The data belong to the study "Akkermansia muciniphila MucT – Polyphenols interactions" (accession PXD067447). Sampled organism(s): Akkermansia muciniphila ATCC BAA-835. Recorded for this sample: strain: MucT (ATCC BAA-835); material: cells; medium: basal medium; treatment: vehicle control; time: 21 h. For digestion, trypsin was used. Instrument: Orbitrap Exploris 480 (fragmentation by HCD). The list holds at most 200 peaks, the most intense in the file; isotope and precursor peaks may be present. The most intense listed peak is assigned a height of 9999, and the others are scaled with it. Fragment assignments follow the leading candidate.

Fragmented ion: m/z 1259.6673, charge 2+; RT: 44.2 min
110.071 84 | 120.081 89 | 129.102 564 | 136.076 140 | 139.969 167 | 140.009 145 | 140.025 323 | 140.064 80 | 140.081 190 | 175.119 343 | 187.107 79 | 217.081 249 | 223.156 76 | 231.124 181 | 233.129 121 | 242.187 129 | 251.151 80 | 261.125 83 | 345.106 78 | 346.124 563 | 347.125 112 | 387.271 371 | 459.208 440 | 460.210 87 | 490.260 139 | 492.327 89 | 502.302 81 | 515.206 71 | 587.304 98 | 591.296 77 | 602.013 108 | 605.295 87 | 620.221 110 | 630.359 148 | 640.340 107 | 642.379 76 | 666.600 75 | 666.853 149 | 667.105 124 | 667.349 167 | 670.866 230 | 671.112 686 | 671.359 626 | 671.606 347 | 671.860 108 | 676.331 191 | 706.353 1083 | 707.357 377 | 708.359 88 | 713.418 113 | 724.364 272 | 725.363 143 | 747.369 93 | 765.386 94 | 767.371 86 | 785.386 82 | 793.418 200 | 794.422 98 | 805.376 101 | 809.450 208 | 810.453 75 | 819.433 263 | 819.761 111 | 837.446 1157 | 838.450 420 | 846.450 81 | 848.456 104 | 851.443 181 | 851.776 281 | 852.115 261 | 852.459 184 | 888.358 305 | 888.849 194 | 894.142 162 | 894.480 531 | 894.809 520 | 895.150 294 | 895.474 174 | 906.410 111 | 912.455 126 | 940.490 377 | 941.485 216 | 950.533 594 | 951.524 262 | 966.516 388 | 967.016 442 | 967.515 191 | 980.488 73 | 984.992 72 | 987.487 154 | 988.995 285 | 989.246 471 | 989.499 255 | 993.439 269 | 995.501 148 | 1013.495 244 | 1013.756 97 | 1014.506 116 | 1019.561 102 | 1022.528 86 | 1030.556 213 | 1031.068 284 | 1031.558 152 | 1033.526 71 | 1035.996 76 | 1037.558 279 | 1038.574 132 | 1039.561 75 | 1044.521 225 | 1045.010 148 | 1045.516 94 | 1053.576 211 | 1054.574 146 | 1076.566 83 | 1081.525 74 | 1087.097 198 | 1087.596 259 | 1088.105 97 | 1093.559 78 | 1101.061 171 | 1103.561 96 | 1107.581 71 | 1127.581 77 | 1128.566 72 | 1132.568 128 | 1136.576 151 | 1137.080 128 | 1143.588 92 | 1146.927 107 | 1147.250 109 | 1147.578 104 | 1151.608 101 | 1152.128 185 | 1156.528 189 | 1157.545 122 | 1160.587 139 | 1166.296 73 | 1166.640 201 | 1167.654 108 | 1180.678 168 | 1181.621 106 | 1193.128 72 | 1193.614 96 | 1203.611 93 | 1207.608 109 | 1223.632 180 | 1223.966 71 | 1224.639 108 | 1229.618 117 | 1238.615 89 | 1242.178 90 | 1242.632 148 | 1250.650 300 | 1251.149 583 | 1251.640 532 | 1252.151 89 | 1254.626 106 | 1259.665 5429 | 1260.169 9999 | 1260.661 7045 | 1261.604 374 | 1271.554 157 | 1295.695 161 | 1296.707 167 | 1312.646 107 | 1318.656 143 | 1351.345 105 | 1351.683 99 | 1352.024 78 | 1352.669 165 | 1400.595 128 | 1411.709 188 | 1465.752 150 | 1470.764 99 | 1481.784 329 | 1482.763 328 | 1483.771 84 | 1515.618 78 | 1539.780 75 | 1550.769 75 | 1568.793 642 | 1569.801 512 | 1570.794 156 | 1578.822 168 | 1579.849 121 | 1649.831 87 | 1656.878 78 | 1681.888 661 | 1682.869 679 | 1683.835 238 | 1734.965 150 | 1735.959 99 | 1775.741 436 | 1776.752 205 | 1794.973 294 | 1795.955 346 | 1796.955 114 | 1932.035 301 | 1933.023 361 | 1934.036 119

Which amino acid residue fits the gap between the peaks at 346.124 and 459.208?
That is a gap of 113.084, so it matches leucine or isoleucine (L/I) (residue mass 113.084).

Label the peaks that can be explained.
175.12 is y(1), 387.27 is y(3), 502.30 is y(4), 630.36 is y(5), 793.42 is y(6), 940.49 is y(7), 1053.58 is y(8), 1166.64 is y(9), 1295.70 is y(10), 1481.78 is y(12), 1568.79 is y(13), 1681.89 is y(14), 1794.97 is y(15), 1932.04 is y(16), 966.52 is y(16)^2+, 1030.56 is y(17)^2+, 1087.10 is y(18)^2+, 1151.61 is y(19)^2+, 217.08 is b(2), 346.12 is b(3), 459.21 is b(4), 587.30 is b(5), 724.36 is b(6), 837.45 is b(7), 950.53 is b(8), 1037.56 is b(9), 1223.63 is b(11), 1352.67 is b(12), 1465.75 is b(13), 1578.82 is b(14), 1550.77 is y(13)-H2O, 706.35 is b(6)-H2O, 819.43 is b(7)-H2O, 1019.56 is b(9)-H2O, 1076.57 is b(10)-H2O, 809.45 is a(7), 1250.65 is precursor-H2O^2+, 1251.15 is precursor-NH3^2+, 1259.67 is precursor^2+, 223.16 is int. HI-CO, 242.19 is int. LK, 251.15 is int. HI, 492.33 is int. LKHI, 110.07 is imm. H, 120.08 is imm. F, 136.08 is imm. Y, 347.13 is b(3) iso1, 460.21 is b(4) iso1, 707.36 is b(6)-H2O iso1, 708.36 is b(6)-H2O iso2, 725.36 is b(6) iso1, 794.42 is y(6) iso1, 810.45 is a(7) iso1, 838.45 is b(7) iso1, 967.02 is y(16)^2+ iso1, 967.52 is y(16)^2+ iso2, 1054.57 is y(8) iso1, 1087.60 is y(18)^2+ iso1, 1088.11 is y(18)^2+ iso2, 1224.64 is b(11) iso1, 1251.64 is precursor-NH3^2+ iso1, 1252.15 is precursor-NH3^2+ iso2, 1260.17 is precursor^2+ iso1, 1260.66 is precursor^2+ iso2, 1296.71 is y(10) iso1, 1569.80 is y(13) iso1, 1570.79 is y(13) iso2, 1933.02 is y(16) iso1, 1934.04 is y(16) iso2

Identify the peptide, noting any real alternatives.
* SEELKHILSGEEIIFYQDLVR - high, 99%

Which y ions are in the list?
y1, y3, y4, y5, y6, y7, y8, y9, y10, y12, y13, y14, y15, y16, y17, y18 and y19.

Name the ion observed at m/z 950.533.
The ion at m/z 950.533 is b(8), corresponding to the first 8 residues (SEELKHIL), charge 1+.